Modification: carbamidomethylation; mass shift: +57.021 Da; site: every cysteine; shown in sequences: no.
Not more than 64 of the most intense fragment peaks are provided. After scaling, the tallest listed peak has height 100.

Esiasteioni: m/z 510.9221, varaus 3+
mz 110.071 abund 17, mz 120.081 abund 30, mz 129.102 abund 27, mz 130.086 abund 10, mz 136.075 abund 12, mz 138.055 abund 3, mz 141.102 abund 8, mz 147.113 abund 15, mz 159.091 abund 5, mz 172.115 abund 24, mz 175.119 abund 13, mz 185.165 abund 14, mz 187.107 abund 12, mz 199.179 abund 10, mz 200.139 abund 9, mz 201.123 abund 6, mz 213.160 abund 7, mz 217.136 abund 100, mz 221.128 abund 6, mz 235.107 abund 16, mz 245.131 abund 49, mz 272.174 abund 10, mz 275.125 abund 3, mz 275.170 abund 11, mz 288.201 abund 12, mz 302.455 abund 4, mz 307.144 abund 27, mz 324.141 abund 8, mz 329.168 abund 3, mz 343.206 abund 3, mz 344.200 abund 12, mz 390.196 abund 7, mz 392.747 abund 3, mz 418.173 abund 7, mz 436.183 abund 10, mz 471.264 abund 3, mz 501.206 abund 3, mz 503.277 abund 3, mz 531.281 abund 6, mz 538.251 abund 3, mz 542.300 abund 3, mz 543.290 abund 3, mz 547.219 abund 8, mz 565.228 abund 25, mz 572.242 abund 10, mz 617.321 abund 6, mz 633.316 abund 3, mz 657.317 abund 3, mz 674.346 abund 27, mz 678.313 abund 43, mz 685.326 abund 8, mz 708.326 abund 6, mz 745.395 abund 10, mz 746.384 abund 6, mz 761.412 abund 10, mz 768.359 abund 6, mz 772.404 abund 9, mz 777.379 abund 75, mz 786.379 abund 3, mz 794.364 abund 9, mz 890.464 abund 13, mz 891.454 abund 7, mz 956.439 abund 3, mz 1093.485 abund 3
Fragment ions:
| m/z | ion |
|---|---|
| 147.113 | y1 +K |
| 275.170 | y3 +GA |
| 390.196 | y4 +D |
| 503.277 | y5 +L |
| 617.321 | y6 +N |
| 674.346 | y7 +G |
| 501.206 | b4 |
| 572.242 | b5 +A |
| 685.326 | b6 +L |
| 786.379 | b7 +T |
| 657.317 | b13++ |
| 129.102 | y1-H2O |
| 130.086 | y1-NH3 |
| 200.139 | y2-H2O |
| 201.123 | y2-NH3 |
| 329.168 | y7-NH3++ |
| 633.316 | y13-NH3++ |
| 768.359 | b7-H2O |
| 221.128 | a2 |
| 110.071 | imm H |
| 120.081 | imm F |
Sequences that fit:
#1 TFHDALTAGNLDGAK (99%)
Elemental formula: C66H103N19O23; Calculated monoisotopic mass: 1529.7474 Da; Mass error: -1.9 ppm; Matched intensity: 26%; Bonds covered: 11 of 14; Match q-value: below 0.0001; Source protein: Leucine-rich PPR motif-containing protein, mitochondrial (A0A7M7LV84); Residues: 1026-1040; Protein's organism: Nasonia vitripennis

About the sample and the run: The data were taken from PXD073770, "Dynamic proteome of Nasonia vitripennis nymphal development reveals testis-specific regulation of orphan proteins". In terms of species, the sample is from Nasonia vitripennis. The enzyme used for digestion was trypsin. Run on Q Exactive HF.